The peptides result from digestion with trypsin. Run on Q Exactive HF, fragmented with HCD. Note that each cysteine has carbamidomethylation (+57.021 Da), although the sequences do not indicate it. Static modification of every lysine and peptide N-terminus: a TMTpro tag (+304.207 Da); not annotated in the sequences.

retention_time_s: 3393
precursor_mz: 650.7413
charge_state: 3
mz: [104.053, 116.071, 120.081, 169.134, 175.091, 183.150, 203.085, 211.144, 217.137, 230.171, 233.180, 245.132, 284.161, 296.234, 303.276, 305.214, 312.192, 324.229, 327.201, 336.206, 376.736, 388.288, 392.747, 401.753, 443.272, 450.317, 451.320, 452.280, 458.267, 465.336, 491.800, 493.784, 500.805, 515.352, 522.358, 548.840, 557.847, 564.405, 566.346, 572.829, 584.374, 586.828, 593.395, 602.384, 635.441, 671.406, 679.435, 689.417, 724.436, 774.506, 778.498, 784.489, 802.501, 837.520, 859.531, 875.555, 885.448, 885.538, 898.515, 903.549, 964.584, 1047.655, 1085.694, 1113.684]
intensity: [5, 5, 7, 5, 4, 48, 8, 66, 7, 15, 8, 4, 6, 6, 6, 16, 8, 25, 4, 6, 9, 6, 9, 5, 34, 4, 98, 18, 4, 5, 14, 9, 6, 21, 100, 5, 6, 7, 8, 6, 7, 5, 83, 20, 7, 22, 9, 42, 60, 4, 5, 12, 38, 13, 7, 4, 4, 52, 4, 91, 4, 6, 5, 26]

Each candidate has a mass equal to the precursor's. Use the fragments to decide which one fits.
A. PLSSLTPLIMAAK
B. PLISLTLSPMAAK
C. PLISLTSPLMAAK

Chosen: A (PLSSLTPLIMAAK).

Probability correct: 0.90
What each peak is: 451.320 is y1, 522.358 is y2, 593.395 is y3, 724.436 is y4, 837.520 is y5, 1047.655 is y7, 515.352 is b2, 602.384 is b3, 689.417 is b4, 802.501 is b5, 903.549 is b6, 1113.684 is b8, 566.346 is y8-NH3^2, 584.374 is b3-H2O, 671.406 is b4-H2O, 784.489 is b5-H2O, 885.538 is b6-H2O, 774.506 is a5, 875.555 is a6, 1085.694 is a8, 175.091 is internal MA-CO, 183.150 is internal PL-CO, 203.085 is internal MA, 211.144 is internal PL, 217.137 is internal IM-CO, 245.132 is internal IM, 312.192 is internal LTP, 324.229 is internal PLI, 104.053 is imm M, 305.214 is whole tag